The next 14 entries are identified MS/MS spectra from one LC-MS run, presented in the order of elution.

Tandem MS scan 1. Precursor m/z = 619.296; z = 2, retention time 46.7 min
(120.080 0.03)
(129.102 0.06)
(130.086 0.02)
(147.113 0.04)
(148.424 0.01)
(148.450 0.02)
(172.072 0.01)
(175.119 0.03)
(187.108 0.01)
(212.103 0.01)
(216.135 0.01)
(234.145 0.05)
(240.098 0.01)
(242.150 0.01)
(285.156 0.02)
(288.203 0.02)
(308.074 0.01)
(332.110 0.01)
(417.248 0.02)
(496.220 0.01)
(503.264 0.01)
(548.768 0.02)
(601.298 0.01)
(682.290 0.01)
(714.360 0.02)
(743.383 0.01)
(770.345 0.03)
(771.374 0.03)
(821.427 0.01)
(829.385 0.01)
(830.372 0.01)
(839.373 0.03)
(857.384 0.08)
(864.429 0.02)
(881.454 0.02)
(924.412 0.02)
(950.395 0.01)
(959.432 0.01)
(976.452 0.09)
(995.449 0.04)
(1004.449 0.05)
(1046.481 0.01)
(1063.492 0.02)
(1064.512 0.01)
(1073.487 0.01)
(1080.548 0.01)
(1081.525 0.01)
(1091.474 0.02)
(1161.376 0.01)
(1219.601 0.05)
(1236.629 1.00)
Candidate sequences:
  RYYGTESFSK (high)
Mods: none | Intensity explained: 25% | Bond coverage: 4 of 9
Fragment ions: y1 +K 147.113, y2 +S 234.145, b6 770.345, b7 +S 857.384, b8 +F 1004.449, b9 +S 1091.474, y1-H2O 129.102, y1-NH3 130.086, y2-H2O 216.135, b7-H2O 839.373, a7 829.385, a8 976.452, a9 1063.492, immonium F 120.080

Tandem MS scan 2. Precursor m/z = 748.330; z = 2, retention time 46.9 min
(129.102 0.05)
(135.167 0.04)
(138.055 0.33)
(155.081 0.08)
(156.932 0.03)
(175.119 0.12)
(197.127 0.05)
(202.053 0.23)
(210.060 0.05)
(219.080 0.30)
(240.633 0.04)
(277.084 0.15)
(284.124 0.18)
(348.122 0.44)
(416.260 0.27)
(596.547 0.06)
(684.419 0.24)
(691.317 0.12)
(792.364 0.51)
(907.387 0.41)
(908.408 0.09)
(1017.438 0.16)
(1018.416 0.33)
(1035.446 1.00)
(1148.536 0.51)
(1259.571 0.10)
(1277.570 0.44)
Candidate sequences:
  AM[Oxidation]EIQDTC[Carbamidomethyl]DLQR (very high)
Mods: oxidation on M2 and carbamidomethylation on C8 | Intensity explained: 81% | Bond coverage: 8 of 11
Fragment ions: y1 +R 175.119, y3 +LQ 416.260, y5 +C[Carbamidomethyl]D 691.317, y6 +T 792.364, y7 +D 907.387, y8 +Q 1035.446, y9 +I 1148.536, y10 +E 1277.570, b2 +AM[Oxidation] 219.080, b3 +E 348.122, y8-H2O 1017.438, y8-NH3 1018.416, y10-H2O 1259.571, b2-CH4SO 155.081, b3-CH4SO 284.124, M[Oxidation]E internal 277.084

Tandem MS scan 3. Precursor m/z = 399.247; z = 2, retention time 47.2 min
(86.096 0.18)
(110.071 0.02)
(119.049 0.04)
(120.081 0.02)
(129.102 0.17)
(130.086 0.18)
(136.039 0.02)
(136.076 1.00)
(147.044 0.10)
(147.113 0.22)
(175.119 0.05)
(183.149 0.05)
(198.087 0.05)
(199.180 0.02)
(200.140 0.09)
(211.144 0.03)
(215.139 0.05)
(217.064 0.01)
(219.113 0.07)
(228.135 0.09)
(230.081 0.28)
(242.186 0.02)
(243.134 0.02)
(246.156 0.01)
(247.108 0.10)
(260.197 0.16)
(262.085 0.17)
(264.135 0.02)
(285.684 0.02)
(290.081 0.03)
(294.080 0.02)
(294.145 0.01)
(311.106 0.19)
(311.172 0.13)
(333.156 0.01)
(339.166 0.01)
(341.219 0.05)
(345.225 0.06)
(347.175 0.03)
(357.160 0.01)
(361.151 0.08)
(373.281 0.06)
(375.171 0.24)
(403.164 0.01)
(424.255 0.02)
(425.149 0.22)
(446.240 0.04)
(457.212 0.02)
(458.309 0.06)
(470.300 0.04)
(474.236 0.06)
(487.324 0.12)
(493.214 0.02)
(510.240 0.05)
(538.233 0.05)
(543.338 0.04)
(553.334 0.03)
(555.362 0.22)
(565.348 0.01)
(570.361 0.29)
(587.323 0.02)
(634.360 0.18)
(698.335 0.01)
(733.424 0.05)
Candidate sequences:
  IEPIVAR (high)
Mods: none | Intensity explained: 11% | Bond coverage: 5 of 6
Fragment ions: y1 +R 175.119, y2 +A 246.156, y3 +V 345.225, y4 +I 458.309, y5 +P 555.362, b2 +IE 243.134, a2 215.139, immonium L/I 86.096

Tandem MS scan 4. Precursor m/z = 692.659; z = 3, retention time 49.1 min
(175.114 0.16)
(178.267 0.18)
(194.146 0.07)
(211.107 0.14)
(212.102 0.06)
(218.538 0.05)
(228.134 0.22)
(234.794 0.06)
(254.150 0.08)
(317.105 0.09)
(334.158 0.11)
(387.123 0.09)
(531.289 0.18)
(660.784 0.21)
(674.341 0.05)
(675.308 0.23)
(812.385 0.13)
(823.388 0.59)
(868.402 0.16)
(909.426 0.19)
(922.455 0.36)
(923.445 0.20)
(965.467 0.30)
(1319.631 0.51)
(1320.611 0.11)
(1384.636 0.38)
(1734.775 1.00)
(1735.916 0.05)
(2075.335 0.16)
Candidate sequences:
  VQNPNDENDKVYEENLR (high)
Mods: none | Intensity explained: 44% | Bond coverage: 6 of 16
Fragment ions: y1 +R 175.114, y4 +ENL 531.289, y6 +YE 823.388, y7 +V 922.455, y14 1734.775, b2 +VQ 228.134, b2-NH3 211.107, NP internal 212.102

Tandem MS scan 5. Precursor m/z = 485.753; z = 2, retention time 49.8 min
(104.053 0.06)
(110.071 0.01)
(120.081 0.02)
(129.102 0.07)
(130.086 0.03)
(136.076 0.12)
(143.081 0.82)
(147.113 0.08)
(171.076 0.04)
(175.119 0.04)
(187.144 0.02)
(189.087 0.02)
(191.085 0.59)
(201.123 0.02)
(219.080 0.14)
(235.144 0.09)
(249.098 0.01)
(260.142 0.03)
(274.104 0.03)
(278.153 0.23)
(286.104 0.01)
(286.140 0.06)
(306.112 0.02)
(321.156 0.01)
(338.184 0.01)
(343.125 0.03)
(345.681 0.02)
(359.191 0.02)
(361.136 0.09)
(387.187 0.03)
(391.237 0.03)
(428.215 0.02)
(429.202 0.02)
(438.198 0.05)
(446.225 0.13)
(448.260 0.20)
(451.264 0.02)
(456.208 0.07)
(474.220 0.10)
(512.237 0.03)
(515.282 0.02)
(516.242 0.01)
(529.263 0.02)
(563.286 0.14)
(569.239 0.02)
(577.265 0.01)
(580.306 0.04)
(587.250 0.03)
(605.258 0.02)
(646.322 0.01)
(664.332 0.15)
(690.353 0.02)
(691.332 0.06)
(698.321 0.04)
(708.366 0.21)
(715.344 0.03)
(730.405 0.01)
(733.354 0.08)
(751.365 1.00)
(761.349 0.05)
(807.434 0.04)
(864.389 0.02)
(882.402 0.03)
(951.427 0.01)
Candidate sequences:
  YVQELYR (high)
Mods: none | Intensity explained: 15% | Bond coverage: 6 of 6
Fragment ions: y1 +R 175.119, y2 +Y 338.184, y3 +L 451.264, y4 +E 580.306, y5 +Q 708.366, y6 +V 807.434, y2-NH3 321.156, y4-NH3 563.286, y5-H2O 690.353, y5-NH3 691.332, y5-H2O++ 345.681, a2 235.144, immonium Y 136.076
Further peaks fit a co-eluting peptide: SMSTDGLMK (2+, m/z 485.22): y1 147.113, b2 219.080, y2 278.153, b3 306.112, y3 391.237, y4 448.260, y6 664.332, y7 751.365, y8 882.402

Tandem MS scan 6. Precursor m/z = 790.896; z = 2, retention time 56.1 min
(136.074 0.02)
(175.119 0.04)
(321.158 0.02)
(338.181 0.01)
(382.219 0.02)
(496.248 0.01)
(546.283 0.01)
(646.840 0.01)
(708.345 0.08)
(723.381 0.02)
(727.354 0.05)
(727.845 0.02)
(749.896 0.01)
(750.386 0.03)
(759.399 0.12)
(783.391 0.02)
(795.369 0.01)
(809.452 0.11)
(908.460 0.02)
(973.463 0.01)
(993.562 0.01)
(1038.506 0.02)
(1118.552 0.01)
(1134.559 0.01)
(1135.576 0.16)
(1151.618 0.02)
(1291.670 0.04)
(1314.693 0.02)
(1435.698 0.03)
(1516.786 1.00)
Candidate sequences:
  AAM[Oxidation]RPNDSIISAYR (very high)
Mods: oxidation on M3 | Intensity explained: 30% | Bond coverage: 7 of 13
Fragment ions: y1 +R 175.119, y2 +Y 338.181, y4 +SA 496.248, y7 +SII 809.452, y9 +ND 1038.506, y10 +P 1135.576, y11 +R 1291.670, y2-NH3 321.158, y10-NH3 1118.552, b4-CH4SO 382.219, b7-CH4SO 708.345, b8-CH4SO 795.369, b9-CH4SO 908.460, immonium Y 136.074

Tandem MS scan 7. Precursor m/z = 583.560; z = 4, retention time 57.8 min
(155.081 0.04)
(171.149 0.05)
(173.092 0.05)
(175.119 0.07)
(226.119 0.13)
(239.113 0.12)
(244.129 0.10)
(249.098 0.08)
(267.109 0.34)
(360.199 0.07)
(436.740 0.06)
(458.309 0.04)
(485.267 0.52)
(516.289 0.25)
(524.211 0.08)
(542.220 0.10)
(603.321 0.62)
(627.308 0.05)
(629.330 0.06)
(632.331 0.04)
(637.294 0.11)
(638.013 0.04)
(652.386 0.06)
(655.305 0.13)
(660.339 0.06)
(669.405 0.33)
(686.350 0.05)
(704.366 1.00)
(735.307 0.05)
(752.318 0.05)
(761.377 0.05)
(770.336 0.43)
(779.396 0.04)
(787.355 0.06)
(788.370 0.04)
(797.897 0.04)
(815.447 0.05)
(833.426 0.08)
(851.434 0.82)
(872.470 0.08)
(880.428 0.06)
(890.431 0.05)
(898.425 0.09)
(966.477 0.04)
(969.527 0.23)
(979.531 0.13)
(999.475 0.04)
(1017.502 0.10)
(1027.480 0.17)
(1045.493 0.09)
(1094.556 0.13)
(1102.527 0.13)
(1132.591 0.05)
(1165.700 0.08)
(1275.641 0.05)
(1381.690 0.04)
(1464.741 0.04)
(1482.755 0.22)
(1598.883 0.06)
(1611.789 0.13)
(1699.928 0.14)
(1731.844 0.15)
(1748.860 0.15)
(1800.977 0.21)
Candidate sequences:
  EATTQTTSVRPPGAHQPNLLGR (high)
Mods: none | Intensity explained: 11% | Bond coverage: 7 of 21
Fragment ions: y1 +R 175.119, y4 +LLG 458.309, y6 +PN 669.405, y15 1598.883, y16 +T 1699.928, y17 +T 1800.977, b17++ 880.428, y6-NH3 652.386, a2 173.092
Further peaks fit a co-eluting peptide: HETSSLDKFTSGVANR (3+, m/z 583.62): b2 267.109, y3 360.199, y5 516.289, b5 542.220, y6 603.321, b6 655.305, y7 704.366, y8 851.434, b8 898.425, y9 979.531, b9 1045.493, y10 1094.556, y14 1482.755, y15 1611.789

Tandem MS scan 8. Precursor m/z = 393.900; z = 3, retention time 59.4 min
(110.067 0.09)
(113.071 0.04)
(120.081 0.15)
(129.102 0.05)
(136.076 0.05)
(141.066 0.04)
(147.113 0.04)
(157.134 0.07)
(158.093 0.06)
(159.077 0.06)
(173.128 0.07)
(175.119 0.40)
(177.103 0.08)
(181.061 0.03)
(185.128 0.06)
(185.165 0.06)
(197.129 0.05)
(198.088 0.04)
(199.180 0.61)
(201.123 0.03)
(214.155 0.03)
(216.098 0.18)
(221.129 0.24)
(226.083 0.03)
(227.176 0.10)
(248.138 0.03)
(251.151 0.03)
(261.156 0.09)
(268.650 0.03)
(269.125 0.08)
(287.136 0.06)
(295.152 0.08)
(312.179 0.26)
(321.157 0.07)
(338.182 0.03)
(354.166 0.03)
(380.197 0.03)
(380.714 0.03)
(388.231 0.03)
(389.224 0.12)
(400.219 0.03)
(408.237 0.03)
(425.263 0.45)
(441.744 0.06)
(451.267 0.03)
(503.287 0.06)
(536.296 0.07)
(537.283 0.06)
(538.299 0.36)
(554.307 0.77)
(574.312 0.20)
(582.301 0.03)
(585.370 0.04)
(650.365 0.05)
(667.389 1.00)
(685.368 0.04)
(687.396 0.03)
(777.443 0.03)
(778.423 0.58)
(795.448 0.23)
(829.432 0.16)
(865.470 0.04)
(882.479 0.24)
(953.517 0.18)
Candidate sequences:
  LIASQLELHR (very high)
Mods: none | Intensity explained: 72% | Bond coverage: 8 of 9
Fragment ions: y1 +R 175.119, y2 +H 312.179, y3 +L 425.263, y4 +E 554.307, y5 +L 667.389, y6 +Q 795.448, y7 +S 882.479, y7++ 441.744, y8 +A 953.517, b2 +LI 227.176, b9++ 503.287, y1-NH3 158.093, y2-NH3 295.152, y3-NH3 408.237, y4-H2O 536.296, y4-NH3 537.283, y4-H2O++ 268.650, y5-NH3 650.365, y6-H2O 777.443, y6-NH3 778.423, y6-H2O++ 389.224, a2 199.180, AS-H2O internal 141.066, IA-CO internal 157.134, AS internal 159.077, IA internal 185.128, SQ-H2O internal 198.088, SQ internal 216.098, LH internal 251.151, ASQ-H2O internal 269.125, ASQ internal 287.136, IASQ internal 400.219

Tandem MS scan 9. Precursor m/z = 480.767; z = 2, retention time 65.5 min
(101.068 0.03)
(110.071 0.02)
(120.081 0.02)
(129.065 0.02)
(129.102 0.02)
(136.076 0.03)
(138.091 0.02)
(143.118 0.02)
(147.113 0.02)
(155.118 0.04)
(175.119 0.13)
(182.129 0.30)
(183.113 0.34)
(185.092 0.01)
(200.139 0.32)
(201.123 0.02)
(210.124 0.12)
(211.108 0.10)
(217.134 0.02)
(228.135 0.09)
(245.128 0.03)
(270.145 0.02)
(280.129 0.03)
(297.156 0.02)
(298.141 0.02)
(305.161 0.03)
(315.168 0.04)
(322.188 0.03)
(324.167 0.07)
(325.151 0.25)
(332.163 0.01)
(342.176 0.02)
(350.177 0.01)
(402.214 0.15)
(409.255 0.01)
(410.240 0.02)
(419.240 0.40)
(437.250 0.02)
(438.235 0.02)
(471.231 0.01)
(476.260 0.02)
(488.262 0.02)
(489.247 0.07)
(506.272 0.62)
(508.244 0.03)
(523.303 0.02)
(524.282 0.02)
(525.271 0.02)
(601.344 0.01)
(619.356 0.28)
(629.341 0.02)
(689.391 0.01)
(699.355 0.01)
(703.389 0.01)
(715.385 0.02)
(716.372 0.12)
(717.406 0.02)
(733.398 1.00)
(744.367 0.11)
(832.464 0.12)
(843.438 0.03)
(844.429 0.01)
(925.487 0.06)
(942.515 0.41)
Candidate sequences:
  QVNLSPFR (very high)
Mods: none | Intensity explained: 76% | Bond coverage: 7 of 7
Fragment ions: y1 +R 175.119, y2 +F 322.188, y3 +P 419.240, y4 +S 506.272, y5 +L 619.356, y6 +N 733.398, y7 +V 832.464, b2 +QV 228.135, b3 +N 342.176, y2-NH3 305.161, y3-NH3 402.214, y4-H2O 488.262, y4-NH3 489.247, y4-NH3++ 245.128, y5-H2O 601.344, y6-H2O 715.385, y6-NH3 716.372, b2-H2O 210.124, b2-NH3 211.108, b3-H2O 324.167, b3-NH3 325.151, b4-H2O 437.250, b4-NH3 438.235, b5-H2O 524.282, b5-NH3 525.271, a2 200.139, LS-H2O internal 183.113, SP internal 185.092, LS internal 201.123, NLS-H2O internal 297.156, NLS internal 315.168, SPF internal 332.163, immonium F 120.081

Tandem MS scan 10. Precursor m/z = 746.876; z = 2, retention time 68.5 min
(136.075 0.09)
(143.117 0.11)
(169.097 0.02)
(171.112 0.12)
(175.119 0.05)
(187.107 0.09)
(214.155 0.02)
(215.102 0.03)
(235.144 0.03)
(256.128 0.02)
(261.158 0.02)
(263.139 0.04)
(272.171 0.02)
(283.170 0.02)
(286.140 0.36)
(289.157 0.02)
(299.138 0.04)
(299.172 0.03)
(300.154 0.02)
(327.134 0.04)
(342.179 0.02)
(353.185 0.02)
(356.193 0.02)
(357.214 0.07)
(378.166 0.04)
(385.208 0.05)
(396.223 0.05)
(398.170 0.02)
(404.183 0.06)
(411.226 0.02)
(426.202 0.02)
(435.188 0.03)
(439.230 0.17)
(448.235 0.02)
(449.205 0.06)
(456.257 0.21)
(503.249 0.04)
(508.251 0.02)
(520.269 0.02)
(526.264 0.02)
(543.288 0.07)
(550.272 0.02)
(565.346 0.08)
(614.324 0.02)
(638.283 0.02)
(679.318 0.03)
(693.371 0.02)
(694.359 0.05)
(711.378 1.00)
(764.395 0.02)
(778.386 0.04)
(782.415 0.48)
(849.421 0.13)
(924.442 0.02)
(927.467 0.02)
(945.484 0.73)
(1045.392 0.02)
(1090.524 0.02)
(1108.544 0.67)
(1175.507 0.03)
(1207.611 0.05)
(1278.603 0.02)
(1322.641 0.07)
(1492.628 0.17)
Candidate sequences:
  LTSDNIAVEFNNR (very high)
Mods: none | Intensity explained: 18% | Bond coverage: 8 of 12
Fragment ions: y1 +R 175.119, y2 +N 289.157, y4 +FN 550.272, y5 +E 679.318, y6 +V 778.386, y7 +A 849.421, y11 1278.603, b10 1090.524, y8-NH3 945.484

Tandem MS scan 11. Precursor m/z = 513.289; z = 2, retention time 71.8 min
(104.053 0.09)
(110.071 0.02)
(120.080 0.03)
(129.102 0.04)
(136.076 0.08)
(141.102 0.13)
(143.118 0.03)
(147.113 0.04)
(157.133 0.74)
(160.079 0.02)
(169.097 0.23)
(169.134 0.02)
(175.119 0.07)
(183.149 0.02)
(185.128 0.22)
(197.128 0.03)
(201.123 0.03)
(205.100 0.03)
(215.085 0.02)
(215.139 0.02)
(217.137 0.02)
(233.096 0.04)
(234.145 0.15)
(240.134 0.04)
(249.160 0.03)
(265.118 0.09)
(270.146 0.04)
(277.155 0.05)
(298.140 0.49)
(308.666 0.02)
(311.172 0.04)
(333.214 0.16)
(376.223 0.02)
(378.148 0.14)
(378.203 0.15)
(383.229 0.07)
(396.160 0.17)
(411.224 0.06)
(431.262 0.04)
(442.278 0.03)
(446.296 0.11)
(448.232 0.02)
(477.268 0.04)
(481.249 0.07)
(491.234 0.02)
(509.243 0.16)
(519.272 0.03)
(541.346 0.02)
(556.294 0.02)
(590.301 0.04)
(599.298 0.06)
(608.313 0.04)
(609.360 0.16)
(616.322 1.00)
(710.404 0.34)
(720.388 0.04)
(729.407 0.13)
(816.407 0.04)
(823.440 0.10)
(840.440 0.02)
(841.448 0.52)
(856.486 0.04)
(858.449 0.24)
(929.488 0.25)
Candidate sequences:
  AIMTYLVSK (very high)
Mods: none | Intensity explained: 48% | Bond coverage: 7 of 8
Fragment ions: y1 +K 147.113, y2 +S 234.145, y3 +V 333.214, y4 +L 446.296, y5 +Y 609.360, y6 +T 710.404, y7 +M 841.448, b2 +AI 185.128, y1-H2O 129.102, y4-NH3++ 215.139, y7-H2O 823.440, a2 157.133, YLV internal 376.223, MTY-H2O internal 378.148, TYL internal 378.203, MTY internal 396.160, TYLV internal 477.268, IMTY internal 509.243, immonium M 104.053, immonium Y 136.076

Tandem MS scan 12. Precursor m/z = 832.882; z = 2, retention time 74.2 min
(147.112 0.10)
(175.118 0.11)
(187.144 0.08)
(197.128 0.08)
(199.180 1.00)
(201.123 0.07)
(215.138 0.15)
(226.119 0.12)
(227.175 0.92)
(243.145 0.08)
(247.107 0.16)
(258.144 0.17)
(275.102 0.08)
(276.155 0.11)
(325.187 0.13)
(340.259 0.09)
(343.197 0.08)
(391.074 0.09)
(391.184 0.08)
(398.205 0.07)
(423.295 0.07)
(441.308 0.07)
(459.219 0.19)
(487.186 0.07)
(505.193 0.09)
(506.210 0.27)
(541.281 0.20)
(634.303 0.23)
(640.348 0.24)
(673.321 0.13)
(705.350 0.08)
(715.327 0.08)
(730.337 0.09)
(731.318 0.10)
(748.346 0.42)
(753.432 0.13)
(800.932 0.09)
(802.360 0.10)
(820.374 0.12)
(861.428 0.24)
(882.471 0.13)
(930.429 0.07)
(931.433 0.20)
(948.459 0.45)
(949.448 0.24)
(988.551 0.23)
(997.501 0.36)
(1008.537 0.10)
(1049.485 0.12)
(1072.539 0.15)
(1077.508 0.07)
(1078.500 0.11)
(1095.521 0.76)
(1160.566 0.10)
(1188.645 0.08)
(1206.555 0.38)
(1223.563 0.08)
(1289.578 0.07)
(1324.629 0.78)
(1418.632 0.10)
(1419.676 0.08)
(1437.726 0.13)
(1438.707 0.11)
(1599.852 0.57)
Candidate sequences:
  [Gln->pyro-Glu]-QYETYDEIVTHQR (high)
Mods: cyclisation to pyroglutamate on the N-terminus | Intensity explained: 13% | Bond coverage: 8 of 12
Fragment ions: y1 +R 175.118, y4 +THQ 541.281, y5 +V 640.348, y6 +I 753.432, y7 +E 882.471, y8 +D 997.501, y9 +Y 1160.566, b2 +[Gln->pyro-Glu]-QY 275.102, b4 +ET 505.193, a2 247.107
Further peaks fit a co-eluting peptide: LIITQFSLNKDDEK (2+, m/z 832.45): y1 147.112, b2 227.175, y2 276.155, b3 340.259, b4 441.308, y4 506.210, y5 634.303, y6 748.346, y7 861.428, y8 948.459, y9 1095.521, y11 1324.629

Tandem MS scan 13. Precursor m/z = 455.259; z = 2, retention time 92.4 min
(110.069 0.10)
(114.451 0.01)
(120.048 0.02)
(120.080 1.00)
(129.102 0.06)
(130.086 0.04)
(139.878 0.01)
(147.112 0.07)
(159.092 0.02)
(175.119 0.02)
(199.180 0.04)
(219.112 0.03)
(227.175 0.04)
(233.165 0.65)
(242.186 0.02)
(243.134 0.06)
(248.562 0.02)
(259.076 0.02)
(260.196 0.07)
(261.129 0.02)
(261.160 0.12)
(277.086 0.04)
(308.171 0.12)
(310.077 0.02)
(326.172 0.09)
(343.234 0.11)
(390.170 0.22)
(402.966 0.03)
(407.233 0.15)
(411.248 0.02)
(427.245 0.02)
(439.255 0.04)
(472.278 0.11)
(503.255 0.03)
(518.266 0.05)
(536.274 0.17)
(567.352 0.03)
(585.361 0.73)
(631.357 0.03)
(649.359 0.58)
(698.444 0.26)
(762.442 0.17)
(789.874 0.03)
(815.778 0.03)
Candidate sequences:
  FLLEM[Oxidation]LK (very high)
Mods: oxidation on M5 | Intensity explained: 88% | Bond coverage: 6 of 6
Fragment ions: y1 +K 147.112, y2 +L 260.196, y3 +M[Oxidation] 407.233, y4 +E 536.274, y5 +L 649.359, y6 +L 762.442, b2 +FL 261.160, y1-H2O 129.102, y1-NH3 130.086, y2-H2O 242.186, y3-CH4SO 343.234, y4-CH4SO 472.278, y4-H2O 518.266, y5-CH4SO 585.361, y6-CH4SO 698.444, a2 233.165, LL-CO internal 199.180, LL internal 227.175, LE internal 243.134, EM[Oxidation]-H2O internal 259.076, M[Oxidation]L internal 261.129, EM[Oxidation] internal 277.086, LEM[Oxidation] internal 390.170, LLEM[Oxidation] internal 503.255, immonium F 120.080

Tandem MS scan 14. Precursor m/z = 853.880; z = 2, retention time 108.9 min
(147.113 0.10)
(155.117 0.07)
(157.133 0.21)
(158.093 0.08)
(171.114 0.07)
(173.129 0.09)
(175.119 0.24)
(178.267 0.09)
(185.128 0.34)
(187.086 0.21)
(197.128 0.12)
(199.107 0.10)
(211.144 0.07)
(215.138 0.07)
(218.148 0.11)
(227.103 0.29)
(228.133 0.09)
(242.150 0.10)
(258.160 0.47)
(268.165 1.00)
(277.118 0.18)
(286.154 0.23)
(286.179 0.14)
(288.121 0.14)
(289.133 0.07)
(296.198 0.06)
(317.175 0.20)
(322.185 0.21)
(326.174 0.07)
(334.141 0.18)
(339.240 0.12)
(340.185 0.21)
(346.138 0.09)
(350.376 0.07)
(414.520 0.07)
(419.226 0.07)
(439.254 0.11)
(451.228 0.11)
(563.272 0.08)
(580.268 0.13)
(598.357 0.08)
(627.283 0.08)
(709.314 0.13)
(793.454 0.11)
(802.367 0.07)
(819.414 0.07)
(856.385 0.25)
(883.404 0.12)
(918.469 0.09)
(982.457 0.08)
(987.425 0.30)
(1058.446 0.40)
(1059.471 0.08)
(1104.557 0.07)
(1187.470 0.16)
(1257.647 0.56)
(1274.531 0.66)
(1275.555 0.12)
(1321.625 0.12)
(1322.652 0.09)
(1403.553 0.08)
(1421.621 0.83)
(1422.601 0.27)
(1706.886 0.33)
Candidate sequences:
  VWFSEAMFEEEFR (very high)
Mods: none | Intensity explained: 35% | Bond coverage: 10 of 12
Fragment ions: y1 +R 175.119, y2 +F 322.185, y3 +E 451.228, y4 +E 580.268, y5 +E 709.314, y6 +F 856.385, y7 +M 987.425, y8 +A 1058.446, y10 +SE 1274.531, y11 +F 1421.621, b2 +VW 286.154, y1-NH3 158.093, a2 258.160

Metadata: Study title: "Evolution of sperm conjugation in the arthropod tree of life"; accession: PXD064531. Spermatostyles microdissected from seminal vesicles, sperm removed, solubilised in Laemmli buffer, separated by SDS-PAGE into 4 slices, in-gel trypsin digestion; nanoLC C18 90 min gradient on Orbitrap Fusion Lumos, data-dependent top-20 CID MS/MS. Sample details: organism: Cuerna striata; material: spermatostyles (pooled from several males); extract: SDS-PAGE gel slice, in-gel tryptic digest; fraction: gel slice 3. Digestion was done with trypsin. Run on Orbitrap Fusion Lumos.